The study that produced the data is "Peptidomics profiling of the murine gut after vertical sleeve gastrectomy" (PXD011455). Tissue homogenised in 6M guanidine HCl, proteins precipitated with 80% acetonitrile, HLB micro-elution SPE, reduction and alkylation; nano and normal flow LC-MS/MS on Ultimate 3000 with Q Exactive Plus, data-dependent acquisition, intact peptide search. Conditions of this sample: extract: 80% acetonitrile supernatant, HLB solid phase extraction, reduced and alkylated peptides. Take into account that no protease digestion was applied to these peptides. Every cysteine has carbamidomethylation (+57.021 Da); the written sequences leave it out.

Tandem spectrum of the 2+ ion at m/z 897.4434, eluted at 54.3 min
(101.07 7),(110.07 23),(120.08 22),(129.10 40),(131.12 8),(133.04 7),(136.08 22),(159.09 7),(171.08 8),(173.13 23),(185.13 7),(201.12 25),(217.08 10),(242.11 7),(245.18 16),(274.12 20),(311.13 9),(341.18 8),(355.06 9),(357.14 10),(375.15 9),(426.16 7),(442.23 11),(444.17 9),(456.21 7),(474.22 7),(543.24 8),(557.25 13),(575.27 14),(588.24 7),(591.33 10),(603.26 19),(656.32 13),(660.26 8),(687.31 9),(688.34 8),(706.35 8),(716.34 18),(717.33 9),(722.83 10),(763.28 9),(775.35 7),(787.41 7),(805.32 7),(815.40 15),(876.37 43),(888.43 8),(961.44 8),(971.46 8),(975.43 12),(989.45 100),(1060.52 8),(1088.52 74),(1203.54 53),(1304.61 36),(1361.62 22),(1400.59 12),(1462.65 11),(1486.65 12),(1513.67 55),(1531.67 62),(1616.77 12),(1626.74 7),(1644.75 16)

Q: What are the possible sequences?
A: LCKGGCEAIVDTGTSLL
Match probability: 99%
Next best: n/a

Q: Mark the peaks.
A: 245.18 [y2]; 591.33 [y6]; 706.35 [y7]; 274.12 [b2]; 805.32 [b7]; 876.37 [b8]; 989.45 [b9]; 1088.52 [b10]; 1203.54 [b11]; 1304.61 [b12]; 1361.62 [b13]; 1462.65 [b14]; 775.35 [b15 2+]; 688.34 [y7-H2O]; 787.41 [y8-H2O]; 971.46 [b9-H2O]; 722.83 [b14-H2O 2+]; 1531.67 [b15-H2O]; 1644.75 [b16-H2O]; 1060.52 [a10]; 888.43 [p-H2O 2+]; 173.13 [int(SL-CO)]; 185.13 [int(AI)]; 201.12 [int(SL)]; 217.08 [int(DT)]; 375.15 [int(DTGT)]; 133.04 [Imm-C(cam)]

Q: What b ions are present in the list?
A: b2, b7, b8, b9, b10, b11, b12, b13, b14 and b15.